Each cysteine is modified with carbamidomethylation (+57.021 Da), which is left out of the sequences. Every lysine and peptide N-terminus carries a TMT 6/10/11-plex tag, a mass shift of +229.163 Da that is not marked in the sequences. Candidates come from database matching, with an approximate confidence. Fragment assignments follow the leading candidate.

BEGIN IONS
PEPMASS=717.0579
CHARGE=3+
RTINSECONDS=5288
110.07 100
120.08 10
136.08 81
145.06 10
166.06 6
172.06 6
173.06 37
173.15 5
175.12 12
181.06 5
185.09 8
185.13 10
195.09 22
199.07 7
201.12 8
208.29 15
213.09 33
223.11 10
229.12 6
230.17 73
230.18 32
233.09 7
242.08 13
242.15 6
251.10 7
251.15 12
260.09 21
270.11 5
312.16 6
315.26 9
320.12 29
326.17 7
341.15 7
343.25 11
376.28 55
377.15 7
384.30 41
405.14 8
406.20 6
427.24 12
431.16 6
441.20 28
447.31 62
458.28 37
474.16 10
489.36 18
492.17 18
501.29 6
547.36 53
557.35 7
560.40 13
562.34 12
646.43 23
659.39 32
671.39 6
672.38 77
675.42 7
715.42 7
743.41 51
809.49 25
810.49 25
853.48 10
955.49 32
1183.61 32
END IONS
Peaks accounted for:
m/z 110.07: imm. H
m/z 230.17: cleaved tag
m/z 270.11: int(GPD)
m/z 315.26: a1
m/z 326.17: int(PDI)
m/z 341.15: int(GPDA)
m/z 343.25: b1
m/z 376.28: y1
m/z 427.24: y6++
m/z 441.20: int(PDID)
m/z 447.31: y2
m/z 458.28: b2
m/z 557.35: b3
m/z 562.34: y3
m/z 659.39: y4
m/z 672.38: b4
m/z 715.42: a5
m/z 743.41: b5
m/z 853.48: y6
m/z 955.49: b7
m/z 1183.61: b9
Call: IDVDAPDIDIHGPDAK
Est. probability: 99%
Could also be: n/a
PTMs: only the fixed ones; Formula: C89[13C]8H155N21[15N]2O31; Monoisotopic mass: 2148.1468 Da; Error: +2.3 ppm; Matched intensity: 49%; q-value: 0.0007; From protein: Neuroblast differentiation-associated protein AHNAK (AHNAK, Q09666); Organism: Homo sapiens; Observed mass: 2148.152 Da; Order not shown by the fragments: P6-D7, I8-D9, H11-G12

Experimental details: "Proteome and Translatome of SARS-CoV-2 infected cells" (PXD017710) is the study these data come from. The analysed material came from Homo sapiens. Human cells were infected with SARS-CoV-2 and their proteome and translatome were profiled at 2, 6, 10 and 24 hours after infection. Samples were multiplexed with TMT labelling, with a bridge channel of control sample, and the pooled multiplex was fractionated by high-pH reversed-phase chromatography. The protein sample was treated with trypsin for digestion. Measured on Q Exactive HF (HCD).